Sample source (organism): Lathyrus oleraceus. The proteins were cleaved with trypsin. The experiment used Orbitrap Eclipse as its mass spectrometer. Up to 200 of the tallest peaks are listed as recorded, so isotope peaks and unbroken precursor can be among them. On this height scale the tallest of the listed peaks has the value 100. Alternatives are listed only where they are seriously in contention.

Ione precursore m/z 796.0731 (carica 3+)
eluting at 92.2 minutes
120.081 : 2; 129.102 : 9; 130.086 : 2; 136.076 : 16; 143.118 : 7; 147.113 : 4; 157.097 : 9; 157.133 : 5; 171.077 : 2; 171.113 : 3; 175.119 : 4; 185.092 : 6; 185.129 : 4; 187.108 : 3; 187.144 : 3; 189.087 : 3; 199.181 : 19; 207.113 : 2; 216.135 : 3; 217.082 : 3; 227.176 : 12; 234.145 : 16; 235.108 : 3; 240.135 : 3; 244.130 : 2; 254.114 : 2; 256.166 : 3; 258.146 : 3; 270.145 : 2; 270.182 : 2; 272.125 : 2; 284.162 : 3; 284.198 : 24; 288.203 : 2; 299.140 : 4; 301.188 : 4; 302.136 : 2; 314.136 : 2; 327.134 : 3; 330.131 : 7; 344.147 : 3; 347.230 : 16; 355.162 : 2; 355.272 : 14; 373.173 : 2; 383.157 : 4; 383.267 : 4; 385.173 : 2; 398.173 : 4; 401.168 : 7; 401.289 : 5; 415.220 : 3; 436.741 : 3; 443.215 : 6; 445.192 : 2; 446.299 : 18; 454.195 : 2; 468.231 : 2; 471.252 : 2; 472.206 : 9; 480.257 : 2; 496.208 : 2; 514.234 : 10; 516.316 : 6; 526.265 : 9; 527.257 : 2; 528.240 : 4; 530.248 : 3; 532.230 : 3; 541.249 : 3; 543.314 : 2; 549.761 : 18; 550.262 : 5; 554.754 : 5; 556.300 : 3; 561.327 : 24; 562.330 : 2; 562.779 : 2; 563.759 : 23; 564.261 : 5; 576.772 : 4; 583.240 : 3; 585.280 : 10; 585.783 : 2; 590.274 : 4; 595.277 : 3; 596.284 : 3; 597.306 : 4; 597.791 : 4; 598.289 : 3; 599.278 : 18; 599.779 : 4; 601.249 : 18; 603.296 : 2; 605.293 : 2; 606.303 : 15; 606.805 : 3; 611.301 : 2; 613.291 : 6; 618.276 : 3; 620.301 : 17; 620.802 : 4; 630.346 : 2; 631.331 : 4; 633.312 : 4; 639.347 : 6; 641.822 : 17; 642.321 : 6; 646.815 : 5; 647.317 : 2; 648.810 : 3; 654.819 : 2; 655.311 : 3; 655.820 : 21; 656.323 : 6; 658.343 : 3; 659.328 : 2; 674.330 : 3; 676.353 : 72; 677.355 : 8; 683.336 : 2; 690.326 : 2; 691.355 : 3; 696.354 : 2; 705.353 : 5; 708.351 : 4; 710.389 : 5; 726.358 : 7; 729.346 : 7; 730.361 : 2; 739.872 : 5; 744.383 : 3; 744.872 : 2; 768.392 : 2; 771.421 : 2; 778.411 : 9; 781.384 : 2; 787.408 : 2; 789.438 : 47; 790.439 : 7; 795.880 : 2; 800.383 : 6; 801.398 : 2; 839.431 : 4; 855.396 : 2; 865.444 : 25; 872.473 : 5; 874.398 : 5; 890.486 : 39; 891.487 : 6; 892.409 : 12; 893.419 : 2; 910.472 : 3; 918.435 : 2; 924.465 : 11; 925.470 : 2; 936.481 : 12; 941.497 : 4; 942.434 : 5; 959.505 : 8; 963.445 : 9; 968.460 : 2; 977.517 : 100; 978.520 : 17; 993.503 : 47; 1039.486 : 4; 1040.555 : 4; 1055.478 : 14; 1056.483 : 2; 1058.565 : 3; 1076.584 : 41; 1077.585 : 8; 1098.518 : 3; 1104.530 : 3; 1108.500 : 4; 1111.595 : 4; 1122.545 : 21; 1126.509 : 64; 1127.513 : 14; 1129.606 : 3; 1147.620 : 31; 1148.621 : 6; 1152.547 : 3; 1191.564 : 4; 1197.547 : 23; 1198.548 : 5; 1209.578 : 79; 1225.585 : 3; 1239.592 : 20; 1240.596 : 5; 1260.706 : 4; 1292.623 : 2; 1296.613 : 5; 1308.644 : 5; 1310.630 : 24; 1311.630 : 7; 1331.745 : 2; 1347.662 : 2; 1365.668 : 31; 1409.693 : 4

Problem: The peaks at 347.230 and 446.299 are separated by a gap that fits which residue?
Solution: It works out to 99.069, which fits valine (V) (residue mass 99.068).

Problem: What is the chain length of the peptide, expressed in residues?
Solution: Residues: 22.

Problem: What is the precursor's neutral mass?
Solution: Multiplying (m/z − 1.00728) by 3 gives a neutral mass of 2385.197 Da.

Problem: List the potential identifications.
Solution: {"SPSEAEKYYAIAVSTLN(deam)DVLSK": "99%"}

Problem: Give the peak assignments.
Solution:
129.102  y1-H2O
130.086  y1-NH3
136.076  imm. Y
143.118  int(AV-CO)
147.113  y1
157.097  a2
157.133  int(AI-CO)
171.077  int(ST-H2O)
171.113  int(AV)
185.092  b2
185.129  int(AI)
187.108  int(VS)
189.087  int(ST)
207.113  int(YA-CO)
216.135  y2-H2O
217.082  int(SE)
234.145  y2
235.108  int(YA)
240.135  int(EK-H2O)
244.130  a3
254.114  b3-H2O
256.166  int(AIA)
258.146  int(EK)
272.125  b3
284.198  int(IAV)
299.140  int(YY-CO)
314.136  int(PSE)
327.134  int(YY)
330.131  int(EAE)
344.147  int(LN(deam)D)
347.230  y3
373.173  a4
383.157  b4-H2O
385.173  int(PSEA)
398.173  int(YYA)
401.168  b4
415.220  int(DVLS)
436.741  y8-H2O^2
443.215  int(LN(deam)DV)
445.192  int(TLN(deam)D)
446.299  y4
454.195  b5-H2O
472.206  b5
480.257  y9-H2O^2
526.265  int(KYYA)
528.240  b9^2
543.314  y5-H2O
554.754  b10-H2O^2
561.327  y5
562.330  y5+i
563.759  b10^2
564.261  b10^2+i
583.240  b6-H2O
601.249  b6
611.301  b11-H2O^2
620.301  b11^2
620.802  b11^2+i
646.815  b12-H2O^2
647.317  b12-H2O^2+i
655.820  b12^2
656.323  b12^2+i
658.343  y6-H2O
659.328  y6-NH3
676.353  y6
677.355  y6+i
696.354  b13-H2O^2
705.353  b13^2
729.346  b7
771.421  y7-H2O
789.438  y7
790.439  y7+i
872.473  y8-H2O
874.398  b8-H2O
890.486  y8
891.487  y8+i
892.409  b8
893.419  b8+i
959.505  y9-H2O
977.517  y9
978.520  y9+i
1055.478  b9
1056.483  b9+i
1076.584  y10
1077.585  y10+i
1098.518  a10
1108.500  b10-H2O
1126.509  b10
1127.513  b10+i
1129.606  y11-H2O
1147.620  y11
1148.621  y11+i
1239.592  b11
1240.596  b11+i
1260.706  y12
1292.623  b12-H2O
1310.630  b12
1311.630  b12+i
1331.745  y13
1409.693  b13

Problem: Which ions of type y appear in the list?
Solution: y1, y2, y3, y4, y5, y6, y7, y8, y9, y10, y11, y12 and y13.

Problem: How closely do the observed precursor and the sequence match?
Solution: Theoretical m/z = 796.0723, thus error = +1.0 ppm.